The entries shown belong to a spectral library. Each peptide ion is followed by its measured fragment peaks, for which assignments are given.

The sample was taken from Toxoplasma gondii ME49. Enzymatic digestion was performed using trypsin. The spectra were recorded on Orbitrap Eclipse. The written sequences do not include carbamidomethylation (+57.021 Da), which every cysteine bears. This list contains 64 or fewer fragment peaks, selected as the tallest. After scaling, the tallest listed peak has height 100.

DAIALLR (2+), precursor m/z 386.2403
(70.065 14)
(72.081 10)
(74.060 2)
(84.044 5)
(84.081 5)
(86.096 100) Imm-L/I
(88.039 3) a1
(89.060 2)
(99.056 3)
(101.071 5)
(102.055 2)
(103.075 2)
(110.071 6)
(112.087 2) Imm-R-NH3
(115.086 3)
(116.071 3)
(120.081 7)
(129.065 2)
(129.102 6)
(130.087 2)
(131.118 2)
(136.076 2)
(141.066 7)
(147.113 2)
(156.077 5)
(156.113 3)
(157.134 14) int. AI-CO
(158.092 7) y1-NH3
(159.076 36) a2
(169.061 2) b2-H2O
(169.097 2)
(174.088 2)
(175.119 34) y1
(181.497 3)
(185.128 13) int. AI
(185.165 5)
(187.071 16) b2
(187.144 5)
(199.181 4) int. LL-CO
(212.103 3)
(213.160 2)
(227.176 2) int. LL
(240.098 2)
(241.083 2)
(245.166 5)
(254.151 3)
(255.147 2)
(271.177 13) y2-NH3
(273.158 2)
(288.204 8) y2
(294.649 2)
(298.212 4) int. IAL
(300.155 4) b3
(329.156 7)
(384.260 5) y3-NH3
(401.287 19) y3
(442.241 2)
(455.297 4) y4-NH3
(470.310 2)
(472.324 86) y4
(585.408 34) y5
(588.288 2)
(617.372 2)
(658.370 2)
Assignment confidence: 0.99